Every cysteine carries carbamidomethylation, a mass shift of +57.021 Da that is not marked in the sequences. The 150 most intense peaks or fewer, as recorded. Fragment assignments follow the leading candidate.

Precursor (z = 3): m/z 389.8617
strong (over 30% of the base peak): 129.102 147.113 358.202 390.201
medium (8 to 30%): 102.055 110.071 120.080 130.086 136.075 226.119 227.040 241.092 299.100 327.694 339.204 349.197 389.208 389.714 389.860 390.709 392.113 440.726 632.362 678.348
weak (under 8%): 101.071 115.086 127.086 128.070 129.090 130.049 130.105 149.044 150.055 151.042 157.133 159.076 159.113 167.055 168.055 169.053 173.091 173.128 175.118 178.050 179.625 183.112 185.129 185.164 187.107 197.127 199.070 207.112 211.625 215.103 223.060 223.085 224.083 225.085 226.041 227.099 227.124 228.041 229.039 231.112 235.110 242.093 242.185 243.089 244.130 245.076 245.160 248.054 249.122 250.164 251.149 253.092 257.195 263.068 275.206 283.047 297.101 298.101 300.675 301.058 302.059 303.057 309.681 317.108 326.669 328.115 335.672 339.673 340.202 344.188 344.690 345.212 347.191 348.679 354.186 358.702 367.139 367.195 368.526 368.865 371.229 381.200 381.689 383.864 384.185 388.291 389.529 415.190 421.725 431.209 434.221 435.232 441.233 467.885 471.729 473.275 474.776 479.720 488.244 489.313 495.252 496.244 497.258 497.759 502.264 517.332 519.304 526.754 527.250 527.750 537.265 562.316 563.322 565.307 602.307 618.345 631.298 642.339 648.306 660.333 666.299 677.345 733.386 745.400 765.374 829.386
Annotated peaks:
* 101.071 = immonium Q
* 102.055 = immonium E
* 129.102 = y1-18
* 130.086 = y1-17
* 130.105 = y1-18 M+1
* 136.075 = immonium Y
* 147.113 = y1
* 179.625 = y3-64^2
* 211.625 = y3^2
* 226.119 = b2
* 227.124 = b2 M+1
* 257.195 = y2-18
* 275.206 = y2
* 339.204 = b3
* 368.526 = precursor-64^3
* 383.864 = precursor-18^3
* 384.185 = precursor-17^3
* 389.860 = precursor^3
* 392.113 = int. EDM(+15.99)
* 415.190 = y6^2
* 471.729 = y7^2
* 502.264 = b4
* 526.754 = y8-18^2
* 527.250 = y8-17^2
* 527.750 = y8-17^2 M+1
* 537.265 = y4
* 631.298 = b5
* 648.306 = y5-18
* 666.299 = y5
* 765.374 = y6-64
* 829.386 = y6
Best candidate: PQLYEDM(+15.99)KK
Estimated confidence: high, 99%
Chemical formula: C51H82N12O17S
Calculated monoisotopic mass: 1166.5642 Da
Precursor mass error: -0.8 ppm
Matched intensity: 30%
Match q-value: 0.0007
Precursor neutral mass: 1166.563 Da
Peptide ends: one end was not made by the enzyme

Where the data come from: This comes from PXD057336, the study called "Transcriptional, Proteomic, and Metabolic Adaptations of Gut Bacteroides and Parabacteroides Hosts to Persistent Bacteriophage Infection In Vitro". Enzyme: trypsin. Spectra were acquired by HCD fragmentation; the instrument was Orbitrap Exploris 480.